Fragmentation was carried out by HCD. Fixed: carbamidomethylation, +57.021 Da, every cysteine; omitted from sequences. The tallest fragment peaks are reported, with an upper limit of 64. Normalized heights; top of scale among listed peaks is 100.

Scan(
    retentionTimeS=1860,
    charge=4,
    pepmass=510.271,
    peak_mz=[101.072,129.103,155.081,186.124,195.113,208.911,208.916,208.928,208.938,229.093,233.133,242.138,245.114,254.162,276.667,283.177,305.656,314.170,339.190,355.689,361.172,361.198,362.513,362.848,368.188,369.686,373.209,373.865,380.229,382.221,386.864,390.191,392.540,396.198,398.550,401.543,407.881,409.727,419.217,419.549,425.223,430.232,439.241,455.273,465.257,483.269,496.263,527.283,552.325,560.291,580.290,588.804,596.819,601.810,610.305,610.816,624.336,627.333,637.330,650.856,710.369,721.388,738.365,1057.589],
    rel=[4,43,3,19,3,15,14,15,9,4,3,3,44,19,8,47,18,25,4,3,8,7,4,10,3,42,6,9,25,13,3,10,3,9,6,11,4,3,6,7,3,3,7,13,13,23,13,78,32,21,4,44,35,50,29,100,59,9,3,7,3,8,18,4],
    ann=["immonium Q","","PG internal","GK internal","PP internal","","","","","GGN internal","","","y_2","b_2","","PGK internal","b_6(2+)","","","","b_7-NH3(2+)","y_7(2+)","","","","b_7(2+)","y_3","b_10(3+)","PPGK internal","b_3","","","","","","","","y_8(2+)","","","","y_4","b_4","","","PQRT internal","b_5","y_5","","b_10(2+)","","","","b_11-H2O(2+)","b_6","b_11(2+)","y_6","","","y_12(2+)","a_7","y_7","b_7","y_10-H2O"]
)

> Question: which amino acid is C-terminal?
Glutamate, E.

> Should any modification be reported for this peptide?
No, none to report.

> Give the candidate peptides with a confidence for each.
RPQGGNQPQRTPPPPGKPE (high)

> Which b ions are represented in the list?
b2, b3, b4, b5, b6, b7, b10 and b11.

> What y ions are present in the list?
y2, y3, y4, y5, y6, y7, y8 and y12.

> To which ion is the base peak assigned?
The peak at m/z 610.816 is the ion b_11(2+), which here means the first 11 residues (RPQGGNQPQRT), charge 2+.

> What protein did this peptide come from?
Basic salivary proline-rich protein 3 (PRB3, Q04118), residues 40 to 58.